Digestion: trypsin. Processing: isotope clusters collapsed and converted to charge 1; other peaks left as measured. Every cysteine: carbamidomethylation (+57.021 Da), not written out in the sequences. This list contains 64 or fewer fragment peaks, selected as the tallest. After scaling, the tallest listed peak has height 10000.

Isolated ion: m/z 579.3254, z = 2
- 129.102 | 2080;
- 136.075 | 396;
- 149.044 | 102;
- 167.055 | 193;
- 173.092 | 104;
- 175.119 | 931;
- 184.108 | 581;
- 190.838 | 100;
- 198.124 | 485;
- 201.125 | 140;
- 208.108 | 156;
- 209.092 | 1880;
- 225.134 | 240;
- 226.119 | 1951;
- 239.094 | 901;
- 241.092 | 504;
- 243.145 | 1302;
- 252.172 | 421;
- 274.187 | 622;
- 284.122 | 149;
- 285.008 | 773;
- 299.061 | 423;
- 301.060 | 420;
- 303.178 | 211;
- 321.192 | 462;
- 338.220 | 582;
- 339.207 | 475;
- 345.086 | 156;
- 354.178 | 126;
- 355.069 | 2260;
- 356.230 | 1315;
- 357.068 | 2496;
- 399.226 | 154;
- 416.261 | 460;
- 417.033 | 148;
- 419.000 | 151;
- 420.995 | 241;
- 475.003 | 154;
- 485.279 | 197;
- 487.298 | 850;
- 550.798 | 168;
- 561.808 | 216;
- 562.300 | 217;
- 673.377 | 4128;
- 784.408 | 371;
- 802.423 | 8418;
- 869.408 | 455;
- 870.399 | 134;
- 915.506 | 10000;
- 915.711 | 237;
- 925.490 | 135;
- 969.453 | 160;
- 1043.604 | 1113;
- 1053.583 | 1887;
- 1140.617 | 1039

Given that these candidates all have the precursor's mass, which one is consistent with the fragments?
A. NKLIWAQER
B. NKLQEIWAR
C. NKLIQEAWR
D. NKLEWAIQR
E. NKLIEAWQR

The answer is D. Compare the matched b and y ions: 6 for A, 6 for B, 7 for C, 10 for D and 7 for E.

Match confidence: secure, 99%
Peaks accounted for:
ion	m/z
y1	175.119
b2-18	225.134
b2-17	226.119
b2	243.145
y2	303.178
b3-18	338.220
b3-17	339.207
b3	356.230
y3	416.261
y4	487.298
y5	673.377
y6-18	784.408
y6	802.423
y7	915.506
y8	1043.604